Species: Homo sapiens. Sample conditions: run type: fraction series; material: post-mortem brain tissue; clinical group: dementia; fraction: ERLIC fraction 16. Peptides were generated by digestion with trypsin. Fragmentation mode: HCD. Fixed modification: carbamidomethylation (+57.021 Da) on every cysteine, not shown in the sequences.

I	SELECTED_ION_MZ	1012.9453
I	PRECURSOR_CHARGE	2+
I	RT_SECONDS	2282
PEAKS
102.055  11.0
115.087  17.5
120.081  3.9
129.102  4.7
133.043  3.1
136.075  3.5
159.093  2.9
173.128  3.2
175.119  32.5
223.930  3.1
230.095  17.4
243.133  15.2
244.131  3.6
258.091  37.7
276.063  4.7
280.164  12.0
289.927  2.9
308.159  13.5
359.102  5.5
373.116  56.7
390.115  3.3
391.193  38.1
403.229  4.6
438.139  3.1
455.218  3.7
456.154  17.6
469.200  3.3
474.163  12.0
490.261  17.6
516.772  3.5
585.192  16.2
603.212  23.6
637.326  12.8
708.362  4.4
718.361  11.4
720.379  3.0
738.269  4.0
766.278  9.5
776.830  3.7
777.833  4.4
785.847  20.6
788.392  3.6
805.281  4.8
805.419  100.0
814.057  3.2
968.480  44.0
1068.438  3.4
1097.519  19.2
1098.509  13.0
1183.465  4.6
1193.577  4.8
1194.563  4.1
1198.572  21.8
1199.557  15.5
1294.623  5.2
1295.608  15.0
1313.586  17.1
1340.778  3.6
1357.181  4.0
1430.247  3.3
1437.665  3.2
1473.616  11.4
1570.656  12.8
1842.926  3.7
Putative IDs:
#1 (-17.03)-QTLEPCDTEYPAFVSER	very high, 99%
Modifications: cyclisation to pyroglutamate on the N-terminus | Theoretical neutral mass: 2023.8833 Da | Error: -3.6 ppm | Share of listed intensity explained: 70% | From protein: Voltage-dependent calcium channel subunit alpha-2/delta-3 (CACNA2D3, Q8IZS8) | Position in protein: 964-980 | Measured neutral mass: 2023.876 Da
Ion assignments: {"y1 +R": 175.119, "y3 +SE": 391.193, "y4 +V": 490.261, "y5 +F": 637.326, "y6 +A": 708.362, "y7 +P": 805.419, "y8 +Y": 968.480, "y9 +E": 1097.519, "y10 +T": 1198.572, "y11 +D": 1313.586, "y12 +C": 1473.616, "y13 +P": 1570.656, "y13^2+": 785.847, "b4": 455.218, "y7-17": 788.392, "y11-18": 1295.608, "y13-18^2+": 776.830, "b3-18": 308.159, "internal PC-28": 230.095, "internal LE": 243.133, "internal PC": 258.091, "internal CD": 276.063, "internal PCD": 373.116, "internal PCDT": 474.163, "immonium E": 102.055, "immonium F": 120.081, "immonium C(cam)": 133.043, "immonium Y": 136.075}